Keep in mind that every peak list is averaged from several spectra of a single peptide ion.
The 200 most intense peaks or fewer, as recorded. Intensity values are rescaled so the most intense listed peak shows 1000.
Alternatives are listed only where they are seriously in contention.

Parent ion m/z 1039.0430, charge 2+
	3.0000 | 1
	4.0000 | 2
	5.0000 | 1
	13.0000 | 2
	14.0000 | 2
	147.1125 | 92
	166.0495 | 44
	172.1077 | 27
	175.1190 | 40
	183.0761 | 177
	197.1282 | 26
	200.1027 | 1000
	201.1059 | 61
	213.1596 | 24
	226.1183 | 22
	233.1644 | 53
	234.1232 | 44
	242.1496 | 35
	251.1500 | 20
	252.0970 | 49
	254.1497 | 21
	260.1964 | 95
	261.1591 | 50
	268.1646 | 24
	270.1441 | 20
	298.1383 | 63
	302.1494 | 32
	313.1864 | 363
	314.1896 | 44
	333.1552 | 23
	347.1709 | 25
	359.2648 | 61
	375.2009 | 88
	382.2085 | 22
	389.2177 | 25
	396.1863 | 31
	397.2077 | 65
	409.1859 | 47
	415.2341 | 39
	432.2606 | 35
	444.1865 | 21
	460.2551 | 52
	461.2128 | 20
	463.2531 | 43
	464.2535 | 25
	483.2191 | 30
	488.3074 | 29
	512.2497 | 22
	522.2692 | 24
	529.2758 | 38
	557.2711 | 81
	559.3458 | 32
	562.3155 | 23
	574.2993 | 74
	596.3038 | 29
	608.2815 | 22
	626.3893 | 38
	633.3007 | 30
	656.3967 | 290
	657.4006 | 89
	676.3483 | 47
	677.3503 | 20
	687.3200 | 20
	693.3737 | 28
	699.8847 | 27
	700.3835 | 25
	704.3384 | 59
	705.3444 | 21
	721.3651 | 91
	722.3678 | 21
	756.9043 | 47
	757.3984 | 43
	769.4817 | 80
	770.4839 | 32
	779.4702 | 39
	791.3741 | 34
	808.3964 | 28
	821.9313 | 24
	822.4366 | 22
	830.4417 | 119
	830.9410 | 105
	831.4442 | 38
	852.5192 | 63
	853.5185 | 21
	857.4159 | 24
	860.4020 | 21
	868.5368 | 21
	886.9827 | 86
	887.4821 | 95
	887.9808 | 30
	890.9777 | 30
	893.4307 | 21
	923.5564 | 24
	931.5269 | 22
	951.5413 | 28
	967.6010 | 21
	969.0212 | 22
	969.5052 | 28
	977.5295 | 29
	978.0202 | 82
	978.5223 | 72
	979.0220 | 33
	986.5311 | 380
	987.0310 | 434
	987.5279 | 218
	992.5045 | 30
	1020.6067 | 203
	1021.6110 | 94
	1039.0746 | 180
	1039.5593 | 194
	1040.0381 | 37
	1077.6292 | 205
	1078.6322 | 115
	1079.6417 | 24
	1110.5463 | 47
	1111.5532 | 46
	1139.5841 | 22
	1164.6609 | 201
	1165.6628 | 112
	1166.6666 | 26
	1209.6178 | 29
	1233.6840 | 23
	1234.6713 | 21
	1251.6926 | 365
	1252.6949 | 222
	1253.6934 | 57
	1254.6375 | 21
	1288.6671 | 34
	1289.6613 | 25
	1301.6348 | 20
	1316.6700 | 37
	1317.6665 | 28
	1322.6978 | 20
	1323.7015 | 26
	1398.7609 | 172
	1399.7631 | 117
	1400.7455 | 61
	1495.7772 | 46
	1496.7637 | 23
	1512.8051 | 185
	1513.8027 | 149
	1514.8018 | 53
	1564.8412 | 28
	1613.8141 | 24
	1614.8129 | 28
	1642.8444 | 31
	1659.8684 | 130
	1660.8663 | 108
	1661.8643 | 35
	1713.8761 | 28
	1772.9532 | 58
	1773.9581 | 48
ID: AQIFNFSSGPAM[Carbamidomethyl]LPAEVLK 99%
Chemical formula: C95H149N23O27S
Calculated mass: 2076.0714 Da
Source protein: Phosphoserine aminotransferase (serC, P23721)
Position in protein: 2-20
Fragment matches: 147.1125 (y1), 260.1964 (y2), 359.2648 (y3), 488.3074 (y4), 559.3458 (y5), 656.3967 (y6), 769.4817 (y7), 200.1027 (b2), 313.1864 (b3), 460.2551 (b4), 574.2993 (b5), 721.3651 (b6), 808.3964 (b7), 183.0761 (b2-NH3), 557.2711 (b5-NH3), 704.3384 (b6-NH3), 791.3741 (b7-NH3), 172.1077 (a2), 432.2606 (a4), 693.3737 (a6), 213.1596 (int. VL), 226.1183 (int. GPA), 233.1644 (int. IF-CO), 242.1496 (int. QI), 261.1591 (int. IF), 298.1383 (int. PAE), 302.1494 (int. M[Carbamidomethyl]L), 375.2009 (int. IFN), 389.2177 (int. QIF), 397.2077 (int. PAEV), 409.1859 (int. FNF), 522.2692 (int. IFNF), 201.1059 (b2+i), 314.1896 (b3+i), 657.4006 (y6+i), 705.3444 (b6-NH3+i), 722.3678 (b6+i), 770.4839 (y7+i)

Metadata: This one is from Escherichia coli. The data were collected using HCD fragmentation.